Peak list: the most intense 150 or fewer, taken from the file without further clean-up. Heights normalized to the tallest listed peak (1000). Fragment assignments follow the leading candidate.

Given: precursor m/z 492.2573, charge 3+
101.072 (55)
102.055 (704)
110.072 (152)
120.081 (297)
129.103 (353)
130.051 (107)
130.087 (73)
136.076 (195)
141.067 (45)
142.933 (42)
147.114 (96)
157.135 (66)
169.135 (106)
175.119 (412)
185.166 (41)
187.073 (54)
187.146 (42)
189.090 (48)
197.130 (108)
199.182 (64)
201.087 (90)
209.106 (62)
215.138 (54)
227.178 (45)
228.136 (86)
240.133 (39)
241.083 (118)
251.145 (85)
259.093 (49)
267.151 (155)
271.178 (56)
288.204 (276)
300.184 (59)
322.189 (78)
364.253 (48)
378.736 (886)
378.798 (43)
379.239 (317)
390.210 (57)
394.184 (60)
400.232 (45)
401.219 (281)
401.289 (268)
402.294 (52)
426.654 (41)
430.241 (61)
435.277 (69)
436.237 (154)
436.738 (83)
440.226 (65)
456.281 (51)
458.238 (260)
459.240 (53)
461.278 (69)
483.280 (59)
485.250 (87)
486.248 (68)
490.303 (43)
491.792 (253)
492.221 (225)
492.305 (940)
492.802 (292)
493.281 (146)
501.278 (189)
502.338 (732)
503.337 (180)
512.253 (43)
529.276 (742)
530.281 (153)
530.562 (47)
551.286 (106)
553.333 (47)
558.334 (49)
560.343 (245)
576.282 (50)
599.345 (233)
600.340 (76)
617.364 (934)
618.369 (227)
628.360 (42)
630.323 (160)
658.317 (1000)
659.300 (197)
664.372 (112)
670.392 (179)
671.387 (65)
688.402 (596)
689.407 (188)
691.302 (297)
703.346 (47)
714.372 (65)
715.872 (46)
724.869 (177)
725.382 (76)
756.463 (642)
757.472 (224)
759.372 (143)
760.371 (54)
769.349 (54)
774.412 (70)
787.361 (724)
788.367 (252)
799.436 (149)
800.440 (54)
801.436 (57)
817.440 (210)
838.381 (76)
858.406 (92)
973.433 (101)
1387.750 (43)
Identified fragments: y(1) 175.119, y(2) 288.204, y(3) 401.289, y(4) 502.338, y(5) 617.364, y(6) 688.402, y(7) 817.440, b(4) 458.238, b(5) 529.276, b(6) 658.317, b(7) 787.361, b(7)++ 394.184, b(8) 858.406, b(9) 973.433, y(2)-NH3 271.178, y(5)-NH3 600.340, y(5)-H2O++ 300.184, y(6)-H2O 670.392, y(7)-H2O 799.436, b(4)-H2O 440.226, b(5)-NH3 512.253, b(7)-H2O 769.349, a(4) 430.241, a(5) 501.278, a(6) 630.323, int AD 187.073, int TL-CO 187.146, int TL-H2O 197.130, int LI-CO 199.182, int AE 201.087, int TL 215.138, int LI 227.178, int EE-H2O 241.083, int EE 259.093, imm. E 102.055, y(3) isotope 402.294, b(4) isotope 459.240, y(4) isotope 503.337, b(5) isotope 530.281, y(5) isotope 618.369, y(6) isotope 689.407, b(7) isotope 788.367, y(7)-H2O isotope 800.440
Call: ARETAEEADTLIR (99%)
Modifications: none
Molecular formula: C60H103N19O24
Theoretical neutral mass: 1473.7423 Da
Error: +5.2 ppm
Bond coverage: 9 of 12
From protein: HEPN domain-containing protein (SAMN02745219_02689, A0A1M6JSH6)

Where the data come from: This sample is of Desulfofundulus sp. TPOSR origin. Enzymatic digestion was performed using trypsin. Instrument: Orbitrap Exploris 480; fragmentation: HCD.